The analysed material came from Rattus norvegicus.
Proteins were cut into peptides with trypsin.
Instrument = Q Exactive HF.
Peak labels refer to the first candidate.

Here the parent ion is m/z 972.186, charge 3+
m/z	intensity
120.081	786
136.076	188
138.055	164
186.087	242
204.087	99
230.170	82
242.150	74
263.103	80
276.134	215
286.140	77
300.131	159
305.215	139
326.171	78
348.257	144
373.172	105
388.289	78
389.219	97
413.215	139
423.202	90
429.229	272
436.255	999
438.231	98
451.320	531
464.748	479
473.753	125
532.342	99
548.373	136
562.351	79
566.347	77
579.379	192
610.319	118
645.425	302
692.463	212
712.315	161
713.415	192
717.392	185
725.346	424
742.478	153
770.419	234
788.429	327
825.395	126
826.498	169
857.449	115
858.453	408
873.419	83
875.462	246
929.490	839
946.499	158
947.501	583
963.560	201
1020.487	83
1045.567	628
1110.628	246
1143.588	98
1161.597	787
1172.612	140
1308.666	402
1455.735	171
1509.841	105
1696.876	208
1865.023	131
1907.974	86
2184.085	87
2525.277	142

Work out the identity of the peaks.
imm. F 120.081, imm. Y 136.076, b2 186.087, b3 300.131, whole tag 305.215, b4 413.215, y1 451.320, y2 566.347, y3 713.415, y4 826.498, y5 963.560, y6 1110.628, y10 1509.841, y13 1865.023

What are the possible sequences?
{"NANLYFLDVVQQANTIFHLFDK[+304.2071]": "high"}

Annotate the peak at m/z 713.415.
m/z 713.415: y3, the last 3 residues (FDK), charge 1+.

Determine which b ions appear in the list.
b2, b3 and b4.

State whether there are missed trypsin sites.
None were missed.

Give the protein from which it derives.
Exocyst complex component 5 (Exoc5, P97878), residues 477 to 498.